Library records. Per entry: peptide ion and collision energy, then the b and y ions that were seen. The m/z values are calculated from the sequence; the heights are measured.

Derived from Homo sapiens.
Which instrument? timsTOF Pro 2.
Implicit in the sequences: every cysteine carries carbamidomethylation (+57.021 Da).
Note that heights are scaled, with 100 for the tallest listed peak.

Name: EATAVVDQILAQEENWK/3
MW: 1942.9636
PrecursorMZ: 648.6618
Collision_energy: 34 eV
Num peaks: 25
302.135 27 b3
373.172 23 b4
417.193 29 y6^2
447.235 13 y3
452.712 46 y7^2
472.240 41 b5
509.254 36 y8^2
565.796 53 y9^2
571.309 27 b6
576.278 26 y4
629.825 22 y10^2
686.336 38 b7
687.338 28 y11^2
705.320 60 y5
814.394 55 b8
833.379 57 y6
904.416 100 y7
927.478 74 b9
1017.500 54 y8
1040.562 14 b10
1111.599 17 b11
1130.584 15 y9
1258.643 17 y10
1373.670 19 y11
1472.738 22 y12

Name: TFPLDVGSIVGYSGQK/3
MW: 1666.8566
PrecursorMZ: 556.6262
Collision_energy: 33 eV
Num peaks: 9
332.193 99 y3
419.225 94 y4
582.288 99 y5
639.310 84 y6
730.377 64 b7
738.378 100 y7
817.409 58 b8
851.462 51 y8
995.516 88 y10

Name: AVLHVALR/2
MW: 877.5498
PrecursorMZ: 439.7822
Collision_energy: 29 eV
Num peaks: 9
284.197 12 b3
359.240 21 y3
421.256 37 b4
458.309 21 y4
520.324 14 b5
591.361 13 b6
595.367 71 y5
708.452 100 y6
807.520 14 y7

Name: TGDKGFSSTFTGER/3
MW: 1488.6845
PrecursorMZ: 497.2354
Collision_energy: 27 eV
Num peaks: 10
361.183 62 y3
462.231 100 y4
608.801 71 y11^2
609.299 72 y5
693.320 65 b7
710.347 81 y6
780.352 54 b8
797.379 50 y7
881.400 76 b9
884.411 82 y8

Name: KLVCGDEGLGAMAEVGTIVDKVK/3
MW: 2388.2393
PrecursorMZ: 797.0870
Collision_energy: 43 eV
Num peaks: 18
374.276 59 y3
479.800 100 y9^2
588.372 70 y5
701.456 37 y6
765.868 52 b15^2
802.503 56 y7
859.398 78 b8
859.525 34 y8
944.988 62 y19^2
958.593 81 y9
972.482 72 b9
1029.503 64 b10
1074.537 51 y21^2
1087.636 40 y10
1100.541 53 b11
1158.673 61 y11
1231.581 43 b12
1302.618 37 b13

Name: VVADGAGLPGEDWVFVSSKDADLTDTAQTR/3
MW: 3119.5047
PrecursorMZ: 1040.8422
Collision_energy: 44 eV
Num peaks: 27
385.208 36 b4
442.230 45 b5
453.238 24 y8^2
513.267 100 b6
570.288 38 b7
576.310 23 y5
667.831 50 y12^2
683.372 89 b8
691.337 4 y6
711.347 4 y13^2
754.863 53 y14^2
792.385 22 y7
804.397 27 y15^2
877.931 44 y16^2
905.469 33 y8
966.489 20 b11
1015.497 42 b20^2
1078.019 39 y19^2
1091.533 28 y10
1142.540 33 y20^2
1219.577 39 y22^2
1276.119 44 y23^2
1304.630 41 y24^2
1366.664 19 b14
1368.659 38 y26^2
1426.173 34 y27^2
1612.801 21 b16

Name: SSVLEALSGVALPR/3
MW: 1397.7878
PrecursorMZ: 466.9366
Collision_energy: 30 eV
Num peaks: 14
272.172 19 y2
274.140 39 b3
387.224 23 b4
456.293 100 y4
516.266 27 b5
555.361 44 y5
587.304 27 b6
612.383 66 y6
699.415 42 y7
700.388 51 b7
812.499 23 y8
883.536 58 y9
1012.579 25 y10
1125.663 29 y11

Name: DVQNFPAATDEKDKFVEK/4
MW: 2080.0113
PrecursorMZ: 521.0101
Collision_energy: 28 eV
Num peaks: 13
457.204 46 b4
511.779 59 y8^2
569.293 80 y9^2
604.273 31 b5
619.817 100 y10^2
650.387 29 y5
655.335 76 y11^2
690.854 44 y12^2
739.380 58 y13^2
765.414 34 y6
812.914 71 y14^2
893.509 46 y7
1137.579 38 y9